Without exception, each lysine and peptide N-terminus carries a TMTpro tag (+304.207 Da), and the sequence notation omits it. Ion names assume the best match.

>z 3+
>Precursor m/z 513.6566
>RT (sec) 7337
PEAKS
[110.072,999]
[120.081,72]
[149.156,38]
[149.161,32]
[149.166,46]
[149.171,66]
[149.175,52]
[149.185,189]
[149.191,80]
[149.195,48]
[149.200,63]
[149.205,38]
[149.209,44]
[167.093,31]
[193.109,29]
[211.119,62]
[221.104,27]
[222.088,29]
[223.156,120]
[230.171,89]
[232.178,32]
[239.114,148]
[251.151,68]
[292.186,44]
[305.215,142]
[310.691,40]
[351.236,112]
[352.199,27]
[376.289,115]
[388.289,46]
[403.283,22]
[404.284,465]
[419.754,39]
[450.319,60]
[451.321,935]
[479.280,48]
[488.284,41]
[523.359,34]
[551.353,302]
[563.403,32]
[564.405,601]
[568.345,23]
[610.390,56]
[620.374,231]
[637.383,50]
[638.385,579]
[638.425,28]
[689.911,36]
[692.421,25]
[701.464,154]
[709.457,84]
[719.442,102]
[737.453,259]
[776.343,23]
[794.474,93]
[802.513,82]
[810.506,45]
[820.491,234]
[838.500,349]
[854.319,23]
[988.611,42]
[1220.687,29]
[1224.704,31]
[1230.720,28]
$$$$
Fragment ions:
451.321	y(1)
564.405	y(2)
701.464	y(3)
351.236	y(3)(2+)
802.513	y(4)
988.611	y(6)
568.345	y(7)(2+)
404.284	b(1)
551.353	b(2)
638.385	b(3)
737.453	b(4)
838.500	b(5)
488.284	b(6)(2+)
620.374	b(3)-H2O
719.442	b(4)-H2O
820.491	b(5)-H2O
479.280	b(6)-H2O(2+)
376.289	a(1)
523.359	a(2)
610.390	a(3)
709.457	a(4)
810.506	a(5)
211.119	int. TH-CO
221.104	int. TH-H2O
223.156	int. HI-CO
239.114	int. TH
251.151	int. HI
352.199	int. THI
110.072	imm. H
120.081	imm. F
305.215	tag ion
Putative peptide: VFSVTHIK [confident]
Modifications: only the fixed ones; Mass error: +0.1 ppm; Species: Mus musculus; Observed mass: 1537.948 Da; Residues whose order the peaks leave open: none

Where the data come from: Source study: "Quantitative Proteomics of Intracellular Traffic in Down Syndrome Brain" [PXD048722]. The analysed material came from Mus musculus. The sample: strain: Ts65Dn x B6C3F1 offspring; material: cerebral cortex synaptic fraction; extract: Triton-insoluble synaptic fraction. For digestion, trypsin was used. Data acquired on Orbitrap Fusion.